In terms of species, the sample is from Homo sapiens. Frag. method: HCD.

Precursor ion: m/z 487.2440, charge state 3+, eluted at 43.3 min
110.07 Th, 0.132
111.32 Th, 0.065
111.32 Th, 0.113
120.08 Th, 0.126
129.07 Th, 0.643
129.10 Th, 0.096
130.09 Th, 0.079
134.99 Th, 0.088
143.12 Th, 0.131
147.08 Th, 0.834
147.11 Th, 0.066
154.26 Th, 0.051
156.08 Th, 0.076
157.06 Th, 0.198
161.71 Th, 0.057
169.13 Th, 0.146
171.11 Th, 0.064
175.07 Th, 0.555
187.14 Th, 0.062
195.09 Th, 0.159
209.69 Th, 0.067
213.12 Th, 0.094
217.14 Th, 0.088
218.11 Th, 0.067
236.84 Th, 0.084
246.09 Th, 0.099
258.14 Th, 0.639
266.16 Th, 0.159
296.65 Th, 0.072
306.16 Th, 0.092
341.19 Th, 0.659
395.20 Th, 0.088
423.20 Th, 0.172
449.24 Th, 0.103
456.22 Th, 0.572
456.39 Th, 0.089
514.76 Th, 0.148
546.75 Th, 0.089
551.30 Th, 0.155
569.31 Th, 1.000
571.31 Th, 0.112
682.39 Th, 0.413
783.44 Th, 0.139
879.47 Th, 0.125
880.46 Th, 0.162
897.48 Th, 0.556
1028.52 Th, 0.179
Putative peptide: SSSGLMNTLLN(+0.98)GHK
Confidence: confident
Other contenders: none found
Modifications: deamidation on N11
Elemental formula: C60H102N18O22S
Precursor error: -2.4 ppm
Intensity explained: 76%
From protein: SWI/SNF-related matrix-associated actin-dependent regulator of chromatin subfamily E member 1-related (HMG20B, Q9P0W2)
Precursor neutral mass: 1458.710 Da
Order taken from the database: S3-G4, G12-H13
Fragment ions:
m/z 569.31: y5
m/z 147.08: a2
m/z 341.19: y3
m/z 258.14: int SGL
m/z 456.22: y4
m/z 897.48: y8
m/z 175.07: b2
m/z 682.39: y6
m/z 157.06: b2-H2O
m/z 1028.52: y9
m/z 423.20: int LN(+0.98)GH
m/z 880.46: y8-NH3
m/z 266.16: y2-H2O
m/z 195.09: int GH
m/z 514.76: y9^2
m/z 783.44: y7
m/z 110.07: Imm-H
m/z 143.12: int GL-CO
m/z 879.47: y8-H2O
m/z 571.31: y10^2
m/z 449.24: y8^2
m/z 246.09: int MN
m/z 129.10: y1-H2O
m/z 130.09: y1-NH3
m/z 147.11: y1
m/z 171.11: int GL